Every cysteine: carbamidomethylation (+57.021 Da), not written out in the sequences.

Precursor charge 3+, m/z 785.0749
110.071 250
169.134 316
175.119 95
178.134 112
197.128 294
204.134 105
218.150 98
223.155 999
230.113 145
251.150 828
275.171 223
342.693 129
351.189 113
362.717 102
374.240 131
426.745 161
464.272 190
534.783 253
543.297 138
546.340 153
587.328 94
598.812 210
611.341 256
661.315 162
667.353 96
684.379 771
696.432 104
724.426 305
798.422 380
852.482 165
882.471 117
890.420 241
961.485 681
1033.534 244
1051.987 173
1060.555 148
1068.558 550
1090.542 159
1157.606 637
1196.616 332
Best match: RGHLFLQTDQPVYNPGQQVR (secure, 99%)
Modified residues: none
Calculated mass: 2352.2087 Da
Error: -2.5 ppm
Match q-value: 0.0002
Residues the ladder does not order: R1-H3, T8-D9, G16-V19
Assigned peaks:
175.119: y1 +R
587.328: y5
684.379: y6 +P
342.693: y6 2+
798.422: y7 +N
961.485: y8 +Y
1060.555: y9 +V
1157.606: y10 +P
351.189: b3 +RGH
464.272: b4 +L
611.341: b5 +F
724.426: b6 +L
362.717: b6 2+
852.482: b7 +Q
426.745: b7 2+
1068.558: b9 +TD
534.783: b9 2+
1196.616: b10 +Q
598.812: b10 2+
667.353: y6-NH3
1090.542: y19-NH3 2+
696.432: a6
169.134: internal PV-CO
197.128: internal PV
223.155: internal HL-CO
230.113: internal QT
251.150: internal HL
110.071: immonium H

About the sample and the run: Protease used: trypsin. Spectra from Q Exactive.